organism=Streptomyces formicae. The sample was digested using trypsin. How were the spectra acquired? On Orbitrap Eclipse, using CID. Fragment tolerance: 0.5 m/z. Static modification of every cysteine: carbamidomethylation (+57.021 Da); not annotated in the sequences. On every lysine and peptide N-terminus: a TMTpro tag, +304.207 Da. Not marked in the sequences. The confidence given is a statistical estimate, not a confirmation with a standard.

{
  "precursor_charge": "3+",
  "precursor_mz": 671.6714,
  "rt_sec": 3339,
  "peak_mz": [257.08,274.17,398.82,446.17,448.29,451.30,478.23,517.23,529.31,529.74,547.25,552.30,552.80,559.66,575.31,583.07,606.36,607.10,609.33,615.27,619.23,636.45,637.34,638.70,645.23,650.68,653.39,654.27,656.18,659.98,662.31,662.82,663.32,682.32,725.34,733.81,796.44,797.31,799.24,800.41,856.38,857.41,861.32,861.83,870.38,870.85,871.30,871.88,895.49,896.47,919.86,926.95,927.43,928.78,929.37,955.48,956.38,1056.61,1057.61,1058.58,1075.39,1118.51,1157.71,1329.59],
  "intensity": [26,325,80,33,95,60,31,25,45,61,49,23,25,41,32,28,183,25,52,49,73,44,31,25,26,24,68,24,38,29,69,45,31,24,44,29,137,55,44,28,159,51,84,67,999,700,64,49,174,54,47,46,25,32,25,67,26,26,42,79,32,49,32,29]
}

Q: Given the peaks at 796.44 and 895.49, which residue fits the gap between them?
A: The spacing of 99.05 matches valine (V), whose residue mass is 99.07.

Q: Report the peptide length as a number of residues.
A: It has 16 residues.

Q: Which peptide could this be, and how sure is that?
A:
#1 EYGAAVYVGDHTGDVR - 99%

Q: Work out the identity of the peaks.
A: 274.17 is y2, 446.17 is y4, 547.25 is y5, 856.38 is y8, 955.48 is y9, 478.23 is y9 2+, 1118.51 is y10, 609.33 is y11 2+, 796.44 is b5, 895.49 is b6, 1058.58 is b7, 1157.71 is b8, 1329.59 is b10, 870.38 is b14 2+, 529.31 is y5-H2O, 861.32 is b14-H2O 2+, 448.29 is b6 2+ or y13-H2O 3+, 797.31 is b5 isotope, 857.41 is y8 isotope, 896.47 is b6 isotope, 956.38 is y9 isotope

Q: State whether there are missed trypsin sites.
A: It has none.

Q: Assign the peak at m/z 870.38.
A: The peak at m/z 870.38 belongs to b14 2+, i.e. the first 14 residues (EYGAAVYVGDHTGD), charge 2+.

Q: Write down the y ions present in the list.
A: y2, y4, y5, y8, y9, y10 and y11.